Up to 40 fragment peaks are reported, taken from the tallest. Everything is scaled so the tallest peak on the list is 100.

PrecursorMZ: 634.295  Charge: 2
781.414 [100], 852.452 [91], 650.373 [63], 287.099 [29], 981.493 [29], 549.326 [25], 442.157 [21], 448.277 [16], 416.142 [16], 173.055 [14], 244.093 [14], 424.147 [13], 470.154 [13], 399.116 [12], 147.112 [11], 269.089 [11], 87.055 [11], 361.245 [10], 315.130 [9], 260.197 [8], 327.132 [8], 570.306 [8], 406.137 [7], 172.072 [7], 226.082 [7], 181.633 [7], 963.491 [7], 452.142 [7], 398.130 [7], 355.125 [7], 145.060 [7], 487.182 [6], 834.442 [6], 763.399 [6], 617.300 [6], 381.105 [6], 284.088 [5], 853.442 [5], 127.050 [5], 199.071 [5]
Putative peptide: DGNEAMTTSTIK (confident, 99%)
Formula: C50H86N14O22S; Explained intensity: 83%; Bonds covered: 10 of 11; Source protein: RRM domain-containing protein (At2g46780, A0A384KJJ8); Measured neutral mass: 1266.575 Da
Peaks accounted for: 147.112 = y_1, 260.197 = y_2, 361.245 = y_3, 448.277 = y_4, 549.326 = y_5, 650.373 = y_6, 781.414 = y_7, 852.452 = y_8, 981.493 = y_9, 173.055 = b_2, 287.099 = b_3, 416.142 = b_4, 487.182 = b_5, 763.399 = y_7-H2O, 834.442 = y_8-H2O, 963.491 = y_9-H2O, 269.089 = b_3-H2O, 398.130 = b_4-H2O, 399.116 = b_4-NH3, 470.154 = b_5-NH3, 145.060 = a_2, 172.072 = GN internal, 226.082 = NE-H2O internal, 244.093 = NE internal, 315.130 = NEA internal, 87.055 = imm N

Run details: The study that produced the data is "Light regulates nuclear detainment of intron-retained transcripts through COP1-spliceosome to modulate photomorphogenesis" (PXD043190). Organism: Arabidopsis thaliana. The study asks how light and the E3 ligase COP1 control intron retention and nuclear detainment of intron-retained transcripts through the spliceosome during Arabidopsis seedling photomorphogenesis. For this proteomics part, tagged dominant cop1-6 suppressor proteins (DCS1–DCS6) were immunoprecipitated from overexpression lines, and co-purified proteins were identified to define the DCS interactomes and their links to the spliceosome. Sample conditions: genotype: DCS3 overexpression (HA tag); treatment: immunoprecipitation bait DCS3 (HA tag). Proteins were subjected to digestion with trypsin. The measurements used Orbitrap Fusion as the mass spectrometer and HCD for fragmentation.